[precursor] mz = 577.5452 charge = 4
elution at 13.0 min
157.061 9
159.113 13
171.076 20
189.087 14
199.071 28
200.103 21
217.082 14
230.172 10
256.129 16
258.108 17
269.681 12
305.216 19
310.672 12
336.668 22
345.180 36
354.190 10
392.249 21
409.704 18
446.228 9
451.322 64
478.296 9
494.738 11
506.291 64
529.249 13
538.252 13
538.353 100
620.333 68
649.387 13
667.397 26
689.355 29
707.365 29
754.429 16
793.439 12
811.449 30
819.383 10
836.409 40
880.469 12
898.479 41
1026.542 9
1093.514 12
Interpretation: [+304.2071]-SNNSETSSVAQSGSESK[+304.2071]
Certainty: high, 99%
Modified residues: a TMTpro tag on the N-terminus and a TMTpro tag on K17
Theoretical neutral mass: 2306.1483 Da
Matched intensity: 81%
Bonds covered: 12 of 16
Measured neutral mass: 2306.152 Da
Ions assigned:
m/z 451.322: y1
m/z 538.353: y2
m/z 269.681: y2^2+
m/z 667.397: y3
m/z 754.429: y4
m/z 811.449: y5
m/z 898.479: y6
m/z 1026.542: y7
m/z 392.249: b1
m/z 506.291: b2
m/z 620.333: b3
m/z 707.365: b4
m/z 836.409: b5
m/z 649.387: y3-H2O
m/z 793.439: y5-H2O
m/z 880.469: y6-H2O
m/z 689.355: b4-H2O
m/z 819.383: b5-NH3
m/z 1093.514: b8-H2O
m/z 478.296: a2
m/z 171.076: internal TS-H2O
m/z 189.087: internal TS
m/z 199.071: internal SE-H2O
m/z 200.103: internal AQ
m/z 217.082: internal SE
m/z 345.180: internal SSVA
m/z 305.216: whole tag

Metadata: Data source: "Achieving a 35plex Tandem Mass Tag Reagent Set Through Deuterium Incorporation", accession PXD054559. Sample origin: Homo sapiens. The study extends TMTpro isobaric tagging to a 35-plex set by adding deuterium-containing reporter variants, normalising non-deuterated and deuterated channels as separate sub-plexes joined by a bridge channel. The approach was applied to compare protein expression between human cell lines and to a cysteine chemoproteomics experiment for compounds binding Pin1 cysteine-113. Recorded for this sample: material: cells. Peptides were generated by digestion with trypsin. Fragmentation mode: HCD.